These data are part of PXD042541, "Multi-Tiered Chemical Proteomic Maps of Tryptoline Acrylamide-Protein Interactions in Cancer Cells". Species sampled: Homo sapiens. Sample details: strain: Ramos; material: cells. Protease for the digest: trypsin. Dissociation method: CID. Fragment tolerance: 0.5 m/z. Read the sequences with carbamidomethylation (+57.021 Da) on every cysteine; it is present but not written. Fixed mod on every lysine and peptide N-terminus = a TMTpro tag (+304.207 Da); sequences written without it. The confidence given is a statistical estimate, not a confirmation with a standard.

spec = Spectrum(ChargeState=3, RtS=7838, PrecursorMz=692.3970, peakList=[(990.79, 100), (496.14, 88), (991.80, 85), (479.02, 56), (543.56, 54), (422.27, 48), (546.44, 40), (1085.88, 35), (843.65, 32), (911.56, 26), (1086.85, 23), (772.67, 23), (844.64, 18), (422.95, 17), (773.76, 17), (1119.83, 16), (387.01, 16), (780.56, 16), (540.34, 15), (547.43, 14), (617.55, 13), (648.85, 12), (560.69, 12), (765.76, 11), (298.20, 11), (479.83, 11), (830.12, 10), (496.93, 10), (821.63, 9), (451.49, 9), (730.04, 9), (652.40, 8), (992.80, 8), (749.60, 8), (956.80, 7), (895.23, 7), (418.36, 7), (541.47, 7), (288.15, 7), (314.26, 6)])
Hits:
- LQPEALEPIYSLELR (prob. 99%)
Modifications: only the fixed ones
Elemental formula: C89[13C]7H156N20[15N]2O28
Calculated monoisotopic mass: 2074.1635 Da
Error: +2.7 ppm
Matched intensity: 66%
Bond coverage: 8 of 14
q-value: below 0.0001
Protein's organism: Homo sapiens
Assignments: y5 (617.55), y6 (780.56), y8 (990.79), y8++ (496.14), y9 (1119.83), y9++ (560.69), y11++ (652.40), y13++ (765.76), b1 (418.36), b2 (546.44), b4 (772.67), b4++ (387.01), b5 (843.65), b6 (956.80), b6++ (479.02), b7 (1085.88), b7++ (543.56), b9++ (648.85), b10++ (730.04), b2 isotope (547.43), b5 isotope (844.64), b7 isotope (1086.85)